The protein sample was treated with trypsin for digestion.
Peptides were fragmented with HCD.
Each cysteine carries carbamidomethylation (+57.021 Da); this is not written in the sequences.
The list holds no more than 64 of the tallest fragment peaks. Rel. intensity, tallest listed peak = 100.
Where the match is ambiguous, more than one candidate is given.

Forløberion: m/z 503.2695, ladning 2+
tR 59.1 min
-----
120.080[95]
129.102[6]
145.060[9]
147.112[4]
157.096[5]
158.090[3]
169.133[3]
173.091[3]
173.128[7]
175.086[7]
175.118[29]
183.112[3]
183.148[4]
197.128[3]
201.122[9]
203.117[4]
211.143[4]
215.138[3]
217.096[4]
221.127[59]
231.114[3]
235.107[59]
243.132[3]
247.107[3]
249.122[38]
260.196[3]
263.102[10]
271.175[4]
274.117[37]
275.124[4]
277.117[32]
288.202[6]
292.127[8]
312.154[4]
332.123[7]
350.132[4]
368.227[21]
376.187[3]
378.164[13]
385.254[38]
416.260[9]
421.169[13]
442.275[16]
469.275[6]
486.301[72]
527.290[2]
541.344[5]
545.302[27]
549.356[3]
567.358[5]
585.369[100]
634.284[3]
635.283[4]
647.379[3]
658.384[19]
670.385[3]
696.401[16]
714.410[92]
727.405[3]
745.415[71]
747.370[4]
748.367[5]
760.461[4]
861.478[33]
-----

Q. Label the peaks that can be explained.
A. 175.118 y1 +R, 288.202 y2 +I, 385.254 y3 +P, 486.301 y4 +T, 585.369 y5 +V, 714.410 y6 +E, 861.478 y7 +F, 145.060 b1 +[Carbamyl]-T, 292.127 b2 +F, 421.169 b3 +E, 158.090 y1-NH3, 271.175 y2-NH3, 368.227 y3-NH3, 469.275 y4-NH3, 567.358 y5-H2O, 696.401 y6-H2O, 274.117 b2-H2O, 173.128 VT-CO internal, 183.112 VT-H2O internal, 183.148 PI-CO internal, 201.122 VT internal, 211.143 PI internal, 249.122 FE-CO internal, 277.117 FE internal, 376.187 FEV internal, 120.080 imm F

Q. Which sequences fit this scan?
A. [Carbamyl]-TFEVTPIR - 99%

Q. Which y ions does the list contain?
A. y1, y2, y3, y4, y5, y6 and y7.